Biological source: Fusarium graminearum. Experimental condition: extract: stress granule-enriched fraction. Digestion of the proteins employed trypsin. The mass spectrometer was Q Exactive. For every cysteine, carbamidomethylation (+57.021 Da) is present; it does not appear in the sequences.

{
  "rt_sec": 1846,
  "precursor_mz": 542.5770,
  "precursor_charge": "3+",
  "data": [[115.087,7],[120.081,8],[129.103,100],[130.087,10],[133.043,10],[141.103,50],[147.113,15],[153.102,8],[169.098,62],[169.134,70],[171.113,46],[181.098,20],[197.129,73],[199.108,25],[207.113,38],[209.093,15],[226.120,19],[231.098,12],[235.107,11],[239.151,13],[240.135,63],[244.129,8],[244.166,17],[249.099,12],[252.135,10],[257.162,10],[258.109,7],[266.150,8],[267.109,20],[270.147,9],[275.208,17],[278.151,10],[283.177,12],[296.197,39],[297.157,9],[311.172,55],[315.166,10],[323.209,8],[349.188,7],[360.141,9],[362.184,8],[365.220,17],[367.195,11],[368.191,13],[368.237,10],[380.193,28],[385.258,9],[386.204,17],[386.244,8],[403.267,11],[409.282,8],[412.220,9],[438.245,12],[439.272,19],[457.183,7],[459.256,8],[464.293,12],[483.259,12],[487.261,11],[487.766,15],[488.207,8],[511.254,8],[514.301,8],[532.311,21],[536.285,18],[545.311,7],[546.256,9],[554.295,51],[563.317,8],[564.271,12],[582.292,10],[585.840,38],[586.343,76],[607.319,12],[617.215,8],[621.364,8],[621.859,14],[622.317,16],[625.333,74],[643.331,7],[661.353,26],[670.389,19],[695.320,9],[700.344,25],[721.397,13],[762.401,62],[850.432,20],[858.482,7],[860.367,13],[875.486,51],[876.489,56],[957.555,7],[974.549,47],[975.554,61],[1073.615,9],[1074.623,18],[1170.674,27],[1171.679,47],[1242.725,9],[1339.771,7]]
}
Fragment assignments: {"147.113": "y(1)", "244.166": "y(2)", "700.344": "y(6)", "860.367": "y(7)", "267.109": "b(2)", "380.193": "b(3)", "695.320": "b(6)", "129.103": "y(1)-H2O", "130.087": "y(1)-NH3", "249.099": "b(2)-H2O", "362.184": "b(3)-H2O", "120.081": "immonium F", "133.043": "immonium C(cam)"}
Peptide call: EHLPSMACGFDHPK (prob. 90%)
Modified residues: only the fixed ones | Share of listed intensity explained: 13% | Backbone bonds with an ion: 7 of 13
Likely also present: ADKPAAAPTPAPVVLTEEQKK/4 at m/z 541.05, with y(2) 275.208, b(3) 315.166, y(3) 403.267, b(4) 412.220, b(5) 483.259, y(4) 532.311, b(6) 554.295, b(7) 625.333, y(5) 661.353, y(6) 762.401, y(7) 875.486, y(8) 974.549, y(10) 1170.674